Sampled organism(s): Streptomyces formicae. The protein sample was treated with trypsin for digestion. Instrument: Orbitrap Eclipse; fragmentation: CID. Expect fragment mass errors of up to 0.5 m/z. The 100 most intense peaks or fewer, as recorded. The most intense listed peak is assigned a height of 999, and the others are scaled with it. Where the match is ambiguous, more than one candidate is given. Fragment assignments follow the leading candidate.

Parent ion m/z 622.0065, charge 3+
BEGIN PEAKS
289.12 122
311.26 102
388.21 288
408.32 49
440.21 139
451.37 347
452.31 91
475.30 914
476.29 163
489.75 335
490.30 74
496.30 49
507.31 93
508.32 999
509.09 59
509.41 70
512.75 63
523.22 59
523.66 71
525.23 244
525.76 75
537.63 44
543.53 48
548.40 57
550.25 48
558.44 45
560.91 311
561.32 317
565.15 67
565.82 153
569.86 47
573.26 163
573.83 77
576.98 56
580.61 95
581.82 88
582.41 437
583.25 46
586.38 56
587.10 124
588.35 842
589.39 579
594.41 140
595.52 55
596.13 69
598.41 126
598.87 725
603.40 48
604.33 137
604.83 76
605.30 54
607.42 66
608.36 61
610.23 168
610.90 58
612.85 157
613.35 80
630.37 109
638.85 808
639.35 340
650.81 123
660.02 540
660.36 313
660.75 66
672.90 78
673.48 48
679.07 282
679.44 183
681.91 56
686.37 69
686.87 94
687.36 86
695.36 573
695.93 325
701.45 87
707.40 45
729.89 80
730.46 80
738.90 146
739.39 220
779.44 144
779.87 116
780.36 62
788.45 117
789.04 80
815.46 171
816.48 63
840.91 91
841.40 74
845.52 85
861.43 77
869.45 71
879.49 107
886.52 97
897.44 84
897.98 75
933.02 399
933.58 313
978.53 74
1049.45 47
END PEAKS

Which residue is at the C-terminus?
Arginine, R.

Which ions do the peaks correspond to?
* 289.12 = y(2)
* 388.21 = y(3)
* 475.30 = y(4)
* 588.35 = y(5)
* 701.45 = y(6)
* 815.46 = y(7)
* 886.52 = y(8)
* 707.40 = y(13)++
* 550.25 = b(5)
* 679.44 = b(6)
* 879.49 = b(8)
* 440.21 = b(8)++
* 978.53 = b(9)
* 489.75 = b(9)++
* 1049.45 = b(10)
* 525.23 = b(10)++
* 582.41 = b(11)++
* 638.85 = b(12)++
* 695.36 = b(13)++
* 739.39 = b(14)++
* 788.45 = b(15)++
* 845.52 = b(16)++
* 861.43 = b(8)-H2O
* 573.26 = b(11)-H2O++
* 729.89 = b(14)-H2O++
* 779.44 = b(15)-H2O++
* 476.29 = y(4) iso1
* 816.48 = y(7) iso1

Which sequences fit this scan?
NAHQVESLVANLISVNR
Estimated confidence: very strong

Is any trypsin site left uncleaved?
None were missed.